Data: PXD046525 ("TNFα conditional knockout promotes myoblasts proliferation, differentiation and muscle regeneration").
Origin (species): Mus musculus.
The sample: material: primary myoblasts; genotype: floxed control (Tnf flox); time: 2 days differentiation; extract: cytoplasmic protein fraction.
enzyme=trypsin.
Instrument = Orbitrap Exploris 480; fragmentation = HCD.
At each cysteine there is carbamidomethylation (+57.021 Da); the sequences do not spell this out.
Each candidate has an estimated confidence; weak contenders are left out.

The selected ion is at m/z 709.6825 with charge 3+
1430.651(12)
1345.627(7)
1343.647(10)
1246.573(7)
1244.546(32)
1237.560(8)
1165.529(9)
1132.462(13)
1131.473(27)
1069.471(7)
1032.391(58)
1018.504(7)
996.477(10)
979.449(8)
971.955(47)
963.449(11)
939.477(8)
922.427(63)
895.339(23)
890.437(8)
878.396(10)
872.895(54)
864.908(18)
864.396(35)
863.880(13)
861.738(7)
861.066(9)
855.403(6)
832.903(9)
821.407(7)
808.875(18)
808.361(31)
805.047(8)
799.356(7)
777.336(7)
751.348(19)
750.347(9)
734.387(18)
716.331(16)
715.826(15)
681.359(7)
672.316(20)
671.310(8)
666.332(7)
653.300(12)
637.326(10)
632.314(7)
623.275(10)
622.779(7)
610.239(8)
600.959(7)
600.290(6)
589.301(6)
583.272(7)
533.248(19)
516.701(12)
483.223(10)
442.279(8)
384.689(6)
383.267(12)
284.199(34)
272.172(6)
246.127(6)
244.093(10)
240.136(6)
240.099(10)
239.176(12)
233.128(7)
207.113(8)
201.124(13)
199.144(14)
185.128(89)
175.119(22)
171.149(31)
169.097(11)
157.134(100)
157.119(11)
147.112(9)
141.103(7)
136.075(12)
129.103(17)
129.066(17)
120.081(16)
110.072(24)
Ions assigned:
175.119	y1
533.248	y4
895.339	y7
1032.391	y8
516.701	y8^2+
1131.473	y9
1244.546	y10
622.779	y10^2+
672.316	y11^2+
1430.651	y12
715.826	y12^2+
751.348	y13^2+
808.361	y14^2+
872.895	y15^2+
922.427	y16^2+
971.955	y17^2+
185.128	b2
284.199	b3
383.267	b4
799.356	y14-H2O^2+
863.880	y15-H2O^2+
963.449	y17-NH3^2+
157.134	a2
171.149	int VV-CO
199.144	int VV
244.093	int EN
110.072	H immonium
623.275	y10^2+ isotope
716.331	y12^2+ isotope
Top candidate: AIVVENASVLVHCSDGWDR
Posterior probability: 0.99
Elemental formula: C91H143N27O30S; Calculated monoisotopic mass: 2126.0215 Da; Matched intensity: 61%; Bond coverage: 13 of 18; Protein match: Phosphatidylinositol-3,5-bisphosphate 3-phosphatase MTMR6 (Mtmr6, Q8VE11); Position in protein: 324-342; Neutral mass: 2126.026 Da; Residues the ladder does not order: A1-I2, C13-D15, G16-D18